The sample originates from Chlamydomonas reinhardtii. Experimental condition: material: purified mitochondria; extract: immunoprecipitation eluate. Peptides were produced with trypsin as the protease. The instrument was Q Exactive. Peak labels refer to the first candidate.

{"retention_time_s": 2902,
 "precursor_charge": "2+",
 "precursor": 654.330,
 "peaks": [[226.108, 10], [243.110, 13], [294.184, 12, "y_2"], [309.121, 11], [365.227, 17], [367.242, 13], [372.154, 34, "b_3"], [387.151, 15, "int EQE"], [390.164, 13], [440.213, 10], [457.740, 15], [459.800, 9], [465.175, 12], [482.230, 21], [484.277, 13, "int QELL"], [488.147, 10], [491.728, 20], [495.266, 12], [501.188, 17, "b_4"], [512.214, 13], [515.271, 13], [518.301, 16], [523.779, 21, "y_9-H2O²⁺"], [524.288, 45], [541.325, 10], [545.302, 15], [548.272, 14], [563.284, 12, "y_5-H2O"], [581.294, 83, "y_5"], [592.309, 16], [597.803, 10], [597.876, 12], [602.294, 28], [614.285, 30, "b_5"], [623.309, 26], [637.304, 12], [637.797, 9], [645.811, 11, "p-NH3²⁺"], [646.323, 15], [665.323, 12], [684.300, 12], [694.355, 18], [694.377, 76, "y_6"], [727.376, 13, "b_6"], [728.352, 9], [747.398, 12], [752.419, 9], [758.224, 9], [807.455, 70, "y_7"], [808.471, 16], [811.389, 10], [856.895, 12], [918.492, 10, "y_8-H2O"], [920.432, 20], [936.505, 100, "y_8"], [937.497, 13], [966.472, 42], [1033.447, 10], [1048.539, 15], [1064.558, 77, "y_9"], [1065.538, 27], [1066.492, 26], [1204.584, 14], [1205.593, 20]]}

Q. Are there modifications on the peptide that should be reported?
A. No, there is none to report.

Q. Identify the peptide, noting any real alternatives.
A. NEQELLSEAFK
Confidence: 99%
Competing matches: -

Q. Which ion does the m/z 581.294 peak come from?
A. At m/z 581.294: y_5, corresponding to the last 5 residues (SEAFK), charge 1+.

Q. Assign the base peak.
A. The peak at m/z 936.505 is assigned to y_8, which represents the last 8 residues (ELLSEAFK), charge 1+.

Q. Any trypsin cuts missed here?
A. Missed sites: 0.

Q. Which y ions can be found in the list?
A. y2, y5, y6, y7, y8 and y9.